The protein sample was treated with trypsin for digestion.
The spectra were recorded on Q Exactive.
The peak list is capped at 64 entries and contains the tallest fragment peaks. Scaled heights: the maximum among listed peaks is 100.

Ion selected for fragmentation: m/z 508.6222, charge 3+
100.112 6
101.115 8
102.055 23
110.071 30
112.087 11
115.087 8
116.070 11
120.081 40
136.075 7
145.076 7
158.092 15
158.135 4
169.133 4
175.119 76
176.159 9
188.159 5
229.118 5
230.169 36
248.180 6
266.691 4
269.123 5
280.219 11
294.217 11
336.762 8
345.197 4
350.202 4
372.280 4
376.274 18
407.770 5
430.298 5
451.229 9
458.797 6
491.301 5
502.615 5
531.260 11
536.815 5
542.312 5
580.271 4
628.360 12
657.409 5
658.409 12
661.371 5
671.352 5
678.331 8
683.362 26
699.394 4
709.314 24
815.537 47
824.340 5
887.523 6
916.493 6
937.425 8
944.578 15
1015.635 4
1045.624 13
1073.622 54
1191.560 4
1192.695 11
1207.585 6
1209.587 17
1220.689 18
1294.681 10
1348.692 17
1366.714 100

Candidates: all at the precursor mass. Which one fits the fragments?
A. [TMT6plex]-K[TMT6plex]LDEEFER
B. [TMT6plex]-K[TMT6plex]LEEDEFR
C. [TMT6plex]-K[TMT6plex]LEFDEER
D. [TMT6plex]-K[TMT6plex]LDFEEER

Option A, [TMT6plex]-K[TMT6plex]LDEEFER. b and y ions with a match: 11 for A, 6 for B, 5 for C and 7 for D.

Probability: 0.99
Fragment annotation:
- 175.119: y1+
- 1073.622: b5+
- 815.537: b3+
- 120.081: imm(F)
- 230.169: whole tag
- 709.314: y5+
- 102.055: imm(E)
- 1220.689: b6+
- 158.092: y1-NH3+
- 944.578: b4+
- 1045.624: a5+
- 112.087: imm(R-NH3)
- 294.217: b1++
- 1192.695: a6+
- 451.229: y3+
- 937.425: y7+
- 824.340: y6+
- 502.615: precursor-H2O+++
- 580.271: y4+